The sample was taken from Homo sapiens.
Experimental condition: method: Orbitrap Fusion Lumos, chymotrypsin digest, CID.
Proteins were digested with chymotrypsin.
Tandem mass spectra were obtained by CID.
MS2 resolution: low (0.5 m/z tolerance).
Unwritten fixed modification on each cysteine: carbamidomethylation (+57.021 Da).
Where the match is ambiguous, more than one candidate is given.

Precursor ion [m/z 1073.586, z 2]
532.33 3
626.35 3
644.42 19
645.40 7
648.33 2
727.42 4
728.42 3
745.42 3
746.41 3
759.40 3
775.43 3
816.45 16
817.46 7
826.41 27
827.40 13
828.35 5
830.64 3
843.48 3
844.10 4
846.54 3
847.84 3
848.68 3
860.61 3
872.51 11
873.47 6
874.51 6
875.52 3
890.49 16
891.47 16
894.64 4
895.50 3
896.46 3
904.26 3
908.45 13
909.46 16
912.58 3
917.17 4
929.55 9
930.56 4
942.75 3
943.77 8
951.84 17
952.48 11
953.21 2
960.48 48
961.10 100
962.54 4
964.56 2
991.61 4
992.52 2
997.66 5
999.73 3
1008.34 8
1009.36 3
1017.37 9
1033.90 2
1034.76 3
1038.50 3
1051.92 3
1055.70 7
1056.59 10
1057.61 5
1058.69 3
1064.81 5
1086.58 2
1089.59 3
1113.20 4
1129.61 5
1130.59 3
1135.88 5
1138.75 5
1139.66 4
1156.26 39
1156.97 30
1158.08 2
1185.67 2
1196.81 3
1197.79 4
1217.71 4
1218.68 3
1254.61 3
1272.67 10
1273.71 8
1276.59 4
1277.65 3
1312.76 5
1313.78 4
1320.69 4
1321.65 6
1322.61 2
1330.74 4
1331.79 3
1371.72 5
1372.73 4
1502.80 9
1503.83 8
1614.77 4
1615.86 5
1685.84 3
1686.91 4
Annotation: y5 = 644.42; y6 +D = 759.40; y7 +G = 816.45; y8 +I = 929.55; y10 +QK = 1185.67; y11 +S = 1272.67; y12 +V = 1371.72; y14 +NE = 1614.77; y15 +A = 1685.84; y17++ +PH = 960.48; y18++ +L = 1017.37; b5 = 532.33; b7 +NE = 775.43; b8 +V = 874.51; b10 +SQ = 1089.59; b11 +K = 1217.71; b12 +I = 1330.74; b14 +GD = 1502.80; b17++ +NLR = 943.77; y5-H2O = 626.35; y11-H2O = 1254.61; b12-H2O = 1312.76; a8 = 846.54; y5 iso1 = 645.40; y7 iso1 = 817.46; b8 iso1 = 875.52; y8 iso1 = 930.56; b11 iso1 = 1218.68; y11 iso1 = 1273.71; b12 iso1 = 1331.79; y12 iso1 = 1372.73; b14 iso1 = 1503.83; y15 iso1 = 1686.91
Candidate: LLPHANEVSQKIGDNLREL (confidence 0.99)
Formula: C93H156N28O30; Theoretical neutral mass: 2145.1542 Da; Matched intensity: 31%; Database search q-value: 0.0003; Precursor neutral mass: 2145.157 Da; Peptide ends: one end was not made by the enzyme; Order not shown by the fragments: P3-H4, N6-E7, N15-R17, E18-L19